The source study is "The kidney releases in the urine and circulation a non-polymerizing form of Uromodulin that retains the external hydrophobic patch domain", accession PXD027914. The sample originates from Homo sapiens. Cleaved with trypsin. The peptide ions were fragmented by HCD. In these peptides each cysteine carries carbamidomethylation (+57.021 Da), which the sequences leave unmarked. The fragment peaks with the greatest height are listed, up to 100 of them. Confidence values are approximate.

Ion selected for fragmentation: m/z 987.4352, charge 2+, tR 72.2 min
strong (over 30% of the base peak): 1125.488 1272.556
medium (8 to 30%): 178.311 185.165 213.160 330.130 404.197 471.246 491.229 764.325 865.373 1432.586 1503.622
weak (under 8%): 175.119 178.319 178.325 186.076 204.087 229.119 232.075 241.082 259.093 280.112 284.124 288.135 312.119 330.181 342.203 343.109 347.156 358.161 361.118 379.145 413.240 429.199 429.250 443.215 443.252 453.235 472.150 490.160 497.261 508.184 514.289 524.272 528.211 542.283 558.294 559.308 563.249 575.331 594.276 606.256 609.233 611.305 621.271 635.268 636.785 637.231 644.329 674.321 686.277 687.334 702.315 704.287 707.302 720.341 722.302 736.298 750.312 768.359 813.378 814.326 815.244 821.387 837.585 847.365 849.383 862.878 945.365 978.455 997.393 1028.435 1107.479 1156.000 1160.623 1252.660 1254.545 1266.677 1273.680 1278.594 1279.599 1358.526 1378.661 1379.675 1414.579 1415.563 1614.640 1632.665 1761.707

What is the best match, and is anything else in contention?
LVEEACFPYTGTDSPCK 0.99

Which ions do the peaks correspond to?
404.197 y3
491.229 y4
606.256 y5
707.302 y6
764.325 y7
865.373 y8
1028.435 y9
1125.488 y10
563.249 y10^2
1272.556 y11
636.785 y11^2
1432.586 y12
1503.622 y13
1632.665 y14
1761.707 y15
213.160 b2
342.203 b3
471.246 b4
542.283 b5
702.315 b6
849.383 b7
847.365 y8-18
1107.479 y10-18
1254.545 y11-18
1414.579 y12-18
1415.563 y12-17
453.235 b4-18
524.272 b5-18
185.165 a2
443.252 a4
514.289 a5
674.321 a6
821.387 a7
229.119 int(VE)
232.075 int(AC)
241.082 int(EE-18)
259.093 int(EE)
312.119 int(EEA-18)
330.130 int(EEA)
343.109 int(EAC-18)
358.161 int(VEE)
361.118 int(EAC)
379.145 int(ACF)
429.199 int(VEEA)
490.160 int(EEAC)
508.184 int(EACF)
635.268 int(PYTGTD)